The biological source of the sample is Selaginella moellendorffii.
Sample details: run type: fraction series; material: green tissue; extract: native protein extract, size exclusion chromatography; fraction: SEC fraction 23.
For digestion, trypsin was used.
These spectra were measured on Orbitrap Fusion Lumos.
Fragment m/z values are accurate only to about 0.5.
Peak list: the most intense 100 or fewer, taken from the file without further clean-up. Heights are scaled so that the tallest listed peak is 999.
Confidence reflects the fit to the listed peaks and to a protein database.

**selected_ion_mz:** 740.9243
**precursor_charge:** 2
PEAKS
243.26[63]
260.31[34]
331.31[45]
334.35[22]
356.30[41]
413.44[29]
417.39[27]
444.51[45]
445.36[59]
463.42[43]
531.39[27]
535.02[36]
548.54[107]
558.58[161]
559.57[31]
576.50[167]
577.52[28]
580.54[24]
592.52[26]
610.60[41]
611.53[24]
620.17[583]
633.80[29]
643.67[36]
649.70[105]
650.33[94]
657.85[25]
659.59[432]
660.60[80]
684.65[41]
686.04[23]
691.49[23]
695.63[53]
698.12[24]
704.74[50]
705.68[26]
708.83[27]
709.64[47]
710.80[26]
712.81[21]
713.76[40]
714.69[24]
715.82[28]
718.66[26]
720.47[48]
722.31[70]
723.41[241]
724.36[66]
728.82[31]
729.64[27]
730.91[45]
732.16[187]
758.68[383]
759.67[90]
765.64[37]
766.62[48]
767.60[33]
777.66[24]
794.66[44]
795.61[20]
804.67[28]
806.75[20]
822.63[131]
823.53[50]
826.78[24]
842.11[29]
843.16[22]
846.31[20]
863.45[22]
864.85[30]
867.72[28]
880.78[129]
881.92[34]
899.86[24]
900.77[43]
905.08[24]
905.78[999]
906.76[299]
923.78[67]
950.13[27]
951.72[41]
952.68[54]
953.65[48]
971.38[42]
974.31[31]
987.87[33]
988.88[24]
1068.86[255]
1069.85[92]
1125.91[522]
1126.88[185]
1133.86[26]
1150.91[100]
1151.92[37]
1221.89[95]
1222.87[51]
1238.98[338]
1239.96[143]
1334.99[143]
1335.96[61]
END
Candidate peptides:
  LELGYFVTNIALK (confidence 99%)
PTMs: none
Molecular formula: C71H113N15O19
Monoisotopic mass: 1479.8337 Da
Precursor error: +0.2 ppm
Peak labels:
| m/z | ion |
|---|---|
| 243.26 | b2 |
| 413.44 | b4 |
| 444.51 | y4 |
| 548.54 | a5 |
| 558.58 | y5 |
| 559.57 | y5 13C |
| 576.50 | b5 |
| 577.52 | b5 13C |
| 620.17 | y11++ |
| 659.59 | y6 |
| 660.60 | y6 13C |
| 695.63 | a6 |
| 732.16 | prec-H2O++ |
| 758.68 | y7 |
| 759.67 | y7 13C |
| 794.66 | a7 |
| 804.67 | b7-H2O |
| 822.63 | b7 |
| 823.53 | b7 13C |
| 905.78 | y8 |
| 906.76 | y8 13C |
| 923.78 | b8 |
| 1068.86 | y9 |
| 1069.85 | y9 13C |
| 1125.91 | y10 |
| 1126.88 | y10 13C |
| 1133.86 | b10-NH3 |
| 1150.91 | b10 |
| 1151.92 | b10 13C |
| 1221.89 | b11 |
| 1222.87 | b11 13C |
| 1238.98 | y11 |
| 1239.96 | y11 13C |
| 1334.99 | b12 |
| 1335.96 | b12 13C |